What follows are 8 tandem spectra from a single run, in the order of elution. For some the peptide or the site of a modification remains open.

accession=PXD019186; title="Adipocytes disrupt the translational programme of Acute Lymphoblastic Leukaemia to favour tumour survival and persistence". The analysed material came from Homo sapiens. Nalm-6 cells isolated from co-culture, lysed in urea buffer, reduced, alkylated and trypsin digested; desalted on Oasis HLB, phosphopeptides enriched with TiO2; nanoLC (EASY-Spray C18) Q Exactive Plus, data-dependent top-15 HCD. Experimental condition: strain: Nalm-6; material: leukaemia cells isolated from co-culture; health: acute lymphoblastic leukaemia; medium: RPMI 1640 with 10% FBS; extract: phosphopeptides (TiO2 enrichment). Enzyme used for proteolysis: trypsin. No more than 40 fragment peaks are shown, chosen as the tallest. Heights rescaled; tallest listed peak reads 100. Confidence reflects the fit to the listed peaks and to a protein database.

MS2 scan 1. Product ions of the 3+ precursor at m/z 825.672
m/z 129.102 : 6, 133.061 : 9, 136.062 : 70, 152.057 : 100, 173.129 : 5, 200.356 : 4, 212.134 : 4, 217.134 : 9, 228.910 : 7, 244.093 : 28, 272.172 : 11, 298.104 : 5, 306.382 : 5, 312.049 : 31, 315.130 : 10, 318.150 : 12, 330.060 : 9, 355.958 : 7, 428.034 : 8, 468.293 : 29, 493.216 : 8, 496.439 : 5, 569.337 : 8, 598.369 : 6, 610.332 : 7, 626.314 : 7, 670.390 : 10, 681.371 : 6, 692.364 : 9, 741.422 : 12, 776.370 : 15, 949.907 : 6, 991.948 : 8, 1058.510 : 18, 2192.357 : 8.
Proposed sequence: DQAFC[Carbamidomethyl]KQENEDS[Phospho]SDATTPVPR
Confidence in the match: tentative, 45%
Other possibilities: DQAFC[Carbamidomethyl]KQENEDSS[Phospho]DATTPVPR (tentative, 40%)
The site of the modification is ambiguous.
From protein: Nuclear factor related to kappa-B-binding protein (NFRKB, Q6P4R8)
Peak identities (first sequence): {"244.09": "b2", "272.17": "y2", "298.10": "b3-NH3", "315.13": "b3", "468.29": "y4", "569.34": "y5", "670.39": "y6", "741.42": "y7"}

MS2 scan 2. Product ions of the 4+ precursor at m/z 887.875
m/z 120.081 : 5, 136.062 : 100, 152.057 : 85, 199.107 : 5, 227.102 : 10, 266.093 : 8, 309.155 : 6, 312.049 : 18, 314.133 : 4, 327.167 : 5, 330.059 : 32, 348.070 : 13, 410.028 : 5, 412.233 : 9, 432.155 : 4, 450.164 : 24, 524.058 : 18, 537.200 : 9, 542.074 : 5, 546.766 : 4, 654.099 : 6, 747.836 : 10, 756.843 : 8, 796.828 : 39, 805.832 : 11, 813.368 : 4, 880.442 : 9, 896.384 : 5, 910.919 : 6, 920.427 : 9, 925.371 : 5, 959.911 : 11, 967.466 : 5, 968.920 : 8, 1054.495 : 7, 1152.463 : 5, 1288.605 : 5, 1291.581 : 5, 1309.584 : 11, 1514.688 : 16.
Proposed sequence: RTNS[Phospho]DSALHQSTMTPTQPESFSSGS[Phospho]QDVHQK
Confidence in the match: speculative, 15%
Other possibilities: RTNSDS[Phospho]ALHQSTMTPTQPESFSSGS[Phospho]QDVHQK (speculative, 15%); RTNS[Phospho]DSALHQSTMTPTQPESFSS[Phospho]GSQDVHQK (speculative, 15%); RTNSDS[Phospho]ALHQSTMTPTQPESFSS[Phospho]GSQDVHQK (speculative, 15%)
The site of the modification is ambiguous.
Peak identities (first sequence): {"120.08": "imm. F", "309.16": "int. PTQ-H2O", "314.13": "int. PES", "327.17": "int. PTQ", "412.23": "y3", "546.77": "b10-H3PO4^2+", "756.84": "b14-H3PO4^2+", "796.83": "b14-H2O^2+", "805.83": "b14^2+", "880.44": "y8-H3PO4", "896.38": "b16-NH3^2+", "925.37": "b8", "959.91": "b17-H2O^2+", "967.47": "y9-H3PO4", "968.92": "b17^2+", "1054.50": "y10-H3PO4", "1152.46": "y10", "1288.61": "y12-H3PO4", "1514.69": "y14-H3PO4"}

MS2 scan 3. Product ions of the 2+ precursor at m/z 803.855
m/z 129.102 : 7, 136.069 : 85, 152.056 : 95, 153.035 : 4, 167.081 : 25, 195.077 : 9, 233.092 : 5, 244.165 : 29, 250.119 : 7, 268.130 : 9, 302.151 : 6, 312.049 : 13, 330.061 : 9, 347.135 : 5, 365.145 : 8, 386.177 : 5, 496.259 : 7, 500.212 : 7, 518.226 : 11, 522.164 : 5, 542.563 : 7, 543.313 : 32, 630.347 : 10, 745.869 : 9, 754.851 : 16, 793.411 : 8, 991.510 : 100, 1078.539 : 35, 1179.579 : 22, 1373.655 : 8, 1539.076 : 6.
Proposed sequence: YS[Phospho]PTSPTYSPTTPK
Confidence in the match: firm, 99%
Matched intensity: 44%; From protein: DNA-directed RNA polymerase II subunit RPB1 (POLR2A, P24928); Residues whose order the peaks leave open: Y1-P3, P6-T7, P10-T12, P13-K14
Peak identities: {"129.10": "y1-H2O", "233.09": "b2-H3PO4", "244.17": "y2", "496.26": "y9^2+", "518.23": "b5-H3PO4", "543.31": "y5", "630.35": "y6", "793.41": "y7", "991.51": "y9", "1078.54": "y10", "1179.58": "y11"}

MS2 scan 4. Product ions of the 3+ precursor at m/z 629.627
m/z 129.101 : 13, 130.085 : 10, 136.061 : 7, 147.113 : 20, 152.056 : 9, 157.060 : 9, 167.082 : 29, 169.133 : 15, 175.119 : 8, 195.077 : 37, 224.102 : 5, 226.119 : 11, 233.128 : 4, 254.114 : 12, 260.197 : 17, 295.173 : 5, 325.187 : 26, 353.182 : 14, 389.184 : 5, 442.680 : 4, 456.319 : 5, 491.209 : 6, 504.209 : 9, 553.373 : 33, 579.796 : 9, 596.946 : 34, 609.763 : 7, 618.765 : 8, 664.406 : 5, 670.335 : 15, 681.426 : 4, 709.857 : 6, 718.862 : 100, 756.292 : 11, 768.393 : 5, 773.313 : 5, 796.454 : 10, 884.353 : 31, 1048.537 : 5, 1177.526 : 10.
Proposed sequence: SS[Phospho]PVPYQDHDQPPVLK
Confidence in the match: fair, 80%
Other possibilities: S[Phospho]SPVPYQDHDQPPVLK (speculative, 15%)
The site of the modification is ambiguous.
From protein: Histone-lysine N-methyltransferase, H3 lysine-79 specific (DOT1L, Q8TEK3)
Peak identities (first sequence): {"129.10": "y1-H2O", "130.09": "y1-NH3", "147.11": "y1", "157.06": "b2-H3PO4", "226.12": "int. QP", "254.11": "b3-H3PO4", "260.20": "y2", "353.18": "b4-H3PO4", "389.18": "int. PYQ", "456.32": "y4", "504.21": "int. PYQD", "553.37": "y5", "579.80": "y10-H2O^2+", "618.77": "b11-H3PO4^2+", "664.41": "y6-NH3", "670.34": "y11^2+", "681.43": "y6", "709.86": "y12-H2O^2+", "718.86": "y12^2+", "756.29": "b13-NH3^2+", "768.39": "y13^2+", "796.45": "y7", "1048.54": "y9"}

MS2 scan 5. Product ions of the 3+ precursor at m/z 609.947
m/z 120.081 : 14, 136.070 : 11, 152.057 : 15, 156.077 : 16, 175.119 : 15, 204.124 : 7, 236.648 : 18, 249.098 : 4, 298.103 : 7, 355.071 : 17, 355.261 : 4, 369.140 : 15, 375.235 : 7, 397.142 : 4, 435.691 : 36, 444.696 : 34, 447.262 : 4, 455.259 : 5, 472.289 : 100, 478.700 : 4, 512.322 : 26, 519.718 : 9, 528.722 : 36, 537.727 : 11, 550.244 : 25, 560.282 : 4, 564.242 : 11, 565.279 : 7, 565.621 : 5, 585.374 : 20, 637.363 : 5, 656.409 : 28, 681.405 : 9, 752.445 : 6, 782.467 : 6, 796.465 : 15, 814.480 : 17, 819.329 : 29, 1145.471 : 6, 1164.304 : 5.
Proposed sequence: EDRGEYS[Phospho]PGTALPSLR
Confidence in the match: good, 85%
Matched intensity: 43%; From protein: Transcription factor SOX-7 (SOX7, Q9BT81); Residues whose order the peaks leave open: E1-P8, G9-T10, S14-L15
Peak identities: {"175.12": "y1", "236.65": "y4^2+", "375.24": "y3", "447.26": "y9-H2O^2+", "455.26": "y4-NH3", "472.29": "y4", "537.73": "b10-H3PO4^2+", "585.37": "y5", "656.41": "y6", "796.47": "y8-H2O", "814.48": "y8", "819.33": "b7-H3PO4"}

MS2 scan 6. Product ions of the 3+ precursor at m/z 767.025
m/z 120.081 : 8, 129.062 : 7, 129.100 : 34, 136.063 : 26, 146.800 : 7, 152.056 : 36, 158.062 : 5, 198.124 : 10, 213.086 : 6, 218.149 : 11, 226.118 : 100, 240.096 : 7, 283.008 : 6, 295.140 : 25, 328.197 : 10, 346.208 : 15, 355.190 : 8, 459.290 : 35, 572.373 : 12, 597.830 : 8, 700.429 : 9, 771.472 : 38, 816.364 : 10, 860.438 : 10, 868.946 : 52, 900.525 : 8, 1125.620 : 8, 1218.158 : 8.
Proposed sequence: [Gln->pyro-Glu]-QQPQPSQTES[Phospho]PQEAQIIQAK
Confidence in the match: good, 85%
Other possibilities: [Gln->pyro-Glu]-QQPQPS[Phospho]QTESPQEAQIIQAK (speculative, 5%)
The site of the modification is ambiguous.
Matched intensity: 46%; From protein: G1/S-specific cyclin-E2 (CCNE2, O96020); Residues whose order the peaks leave open: Q1-Q2, P3-S10, P11-E13, A19-K20
Peak identities (first sequence): {"129.10": "y1-H2O", "218.15": "y2", "240.10": "b2", "328.20": "y3-H2O", "346.21": "y3", "459.29": "y4", "572.37": "y5", "597.83": "y11-H3PO4^2+", "700.43": "y6", "771.47": "y7", "868.95": "y16-H3PO4^2+", "1125.62": "y10"}

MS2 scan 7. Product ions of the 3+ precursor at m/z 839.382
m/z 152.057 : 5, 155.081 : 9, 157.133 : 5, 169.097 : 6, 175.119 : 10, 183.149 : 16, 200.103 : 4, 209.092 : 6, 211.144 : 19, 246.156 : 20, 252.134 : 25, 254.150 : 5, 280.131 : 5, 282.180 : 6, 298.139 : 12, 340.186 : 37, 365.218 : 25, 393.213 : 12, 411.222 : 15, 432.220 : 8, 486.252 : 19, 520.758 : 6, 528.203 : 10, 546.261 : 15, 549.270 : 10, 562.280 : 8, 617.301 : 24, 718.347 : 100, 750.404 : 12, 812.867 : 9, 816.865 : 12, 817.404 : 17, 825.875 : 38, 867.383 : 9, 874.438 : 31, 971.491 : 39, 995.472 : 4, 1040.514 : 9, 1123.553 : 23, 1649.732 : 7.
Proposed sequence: EPALPLEPDSGGNTS[Phospho]PGVTANGEAR
Confidence in the match: good, 95%
Matched intensity: 69%; From protein: Rho guanine nucleotide exchange factor 2 (ARHGEF2, Q92974); Residues whose order the peaks leave open: E1-A3, P5-E7, P8-S15, G17-V18, G22-E23
Peak identities: {"155.08": "int. PG", "169.10": "int. PA", "175.12": "y1", "183.15": "int. LP-CO", "209.09": "b2-H2O", "211.14": "int. LP", "246.16": "y2", "254.15": "int. PGV", "280.13": "b3-H2O", "282.18": "int. PAL", "298.14": "b3", "340.19": "int. PLE", "393.21": "b4-H2O", "411.22": "b4", "432.22": "y4", "486.25": "y10^2+", "520.76": "y11-H3PO4^2+", "528.20": "int. PDSGGN", "546.26": "y5", "617.30": "y6", "718.35": "y7", "750.40": "b7", "874.44": "y9", "971.49": "y10", "1040.51": "y11-H3PO4"}

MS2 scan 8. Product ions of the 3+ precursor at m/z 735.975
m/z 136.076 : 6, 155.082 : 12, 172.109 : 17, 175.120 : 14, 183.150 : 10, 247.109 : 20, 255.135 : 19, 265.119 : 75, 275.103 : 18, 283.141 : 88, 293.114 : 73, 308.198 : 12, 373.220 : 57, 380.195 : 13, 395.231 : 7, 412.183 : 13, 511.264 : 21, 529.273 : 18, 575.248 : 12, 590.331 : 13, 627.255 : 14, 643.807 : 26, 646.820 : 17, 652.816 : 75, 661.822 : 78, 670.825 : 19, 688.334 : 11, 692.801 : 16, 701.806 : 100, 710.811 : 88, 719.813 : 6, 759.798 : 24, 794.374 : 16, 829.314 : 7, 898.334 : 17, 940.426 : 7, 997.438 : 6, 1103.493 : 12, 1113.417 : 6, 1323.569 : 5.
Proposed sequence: EYIPGQPPLSQS[Phospho]SDSS[Phospho]PTR
Confidence in the match: fair, 65%
Other possibilities: EYIPGQPPLSQS[Phospho]SDS[Phospho]SPTR (speculative, 20%); EYIPGQPPLS[Phospho]QSSDSS[Phospho]PTR (speculative, 5%)
The site of the modification is ambiguous.
From protein: Bifunctional glutamate/proline--tRNA ligase (EPRS1, P07814)
Peak identities (first sequence): {"136.08": "imm. Y", "155.08": "int. PG", "175.12": "y1", "265.12": "a2", "275.10": "b2-H2O", "283.14": "int. PGQ", "293.11": "b2", "308.20": "int. PPL", "373.22": "y3", "380.20": "int. PGQP", "395.23": "int. PPLS", "529.27": "y5-H3PO4", "590.33": "int. PGQPPL", "627.26": "y5", "688.33": "b6", "710.81": "y13-H3PO4^2+", "759.80": "y13^2+", "829.31": "y7", "898.33": "y8-H3PO4", "1113.42": "y10-H3PO4", "1323.57": "y12-H3PO4"}